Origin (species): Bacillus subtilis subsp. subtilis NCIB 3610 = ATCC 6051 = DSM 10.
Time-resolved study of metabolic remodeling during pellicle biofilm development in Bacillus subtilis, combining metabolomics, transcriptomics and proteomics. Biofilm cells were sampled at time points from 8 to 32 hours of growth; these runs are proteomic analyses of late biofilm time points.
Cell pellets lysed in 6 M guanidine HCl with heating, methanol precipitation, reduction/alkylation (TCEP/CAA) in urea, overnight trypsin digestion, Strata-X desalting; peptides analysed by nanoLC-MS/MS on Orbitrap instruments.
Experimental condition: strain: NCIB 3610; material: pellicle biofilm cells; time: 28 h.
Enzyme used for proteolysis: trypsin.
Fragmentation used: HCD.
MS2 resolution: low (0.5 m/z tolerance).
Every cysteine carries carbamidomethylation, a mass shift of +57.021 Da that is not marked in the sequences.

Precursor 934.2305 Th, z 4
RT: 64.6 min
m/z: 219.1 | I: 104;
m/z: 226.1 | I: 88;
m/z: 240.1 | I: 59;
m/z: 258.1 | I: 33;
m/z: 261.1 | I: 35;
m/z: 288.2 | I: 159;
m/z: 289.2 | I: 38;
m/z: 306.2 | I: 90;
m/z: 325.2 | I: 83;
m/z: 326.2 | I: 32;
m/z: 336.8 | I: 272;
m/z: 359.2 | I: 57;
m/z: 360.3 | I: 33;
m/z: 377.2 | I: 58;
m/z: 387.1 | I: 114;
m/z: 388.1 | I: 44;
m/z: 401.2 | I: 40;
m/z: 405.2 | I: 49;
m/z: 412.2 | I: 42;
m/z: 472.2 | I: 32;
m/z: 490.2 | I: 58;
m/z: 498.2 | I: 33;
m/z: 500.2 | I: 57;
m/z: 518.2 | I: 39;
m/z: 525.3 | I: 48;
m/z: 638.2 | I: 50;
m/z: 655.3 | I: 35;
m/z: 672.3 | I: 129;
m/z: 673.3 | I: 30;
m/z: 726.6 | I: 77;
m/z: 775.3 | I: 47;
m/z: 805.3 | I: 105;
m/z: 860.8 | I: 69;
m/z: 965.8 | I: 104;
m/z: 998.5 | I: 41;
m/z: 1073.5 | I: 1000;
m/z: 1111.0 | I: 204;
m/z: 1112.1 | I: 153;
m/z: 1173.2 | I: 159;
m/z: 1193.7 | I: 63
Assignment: FASVLPQVSLIHGYGPTEATVDAAFYVLDPERDR 90%
Molecular formula: C170H257N43O52 | Calculated monoisotopic mass: 3732.8788 Da | Residues the ladder does not order: F1-A2, P6-D29, P30-R34
Assignments:
b2: 219.1
b3-H2O or y4²⁺: 288.2
b3: 306.2
y5²⁺: 336.8
a4: 377.2
b4-H2O: 387.1
b4: 405.2
b5: 518.2
y5: 672.3
y5 M+1: 673.3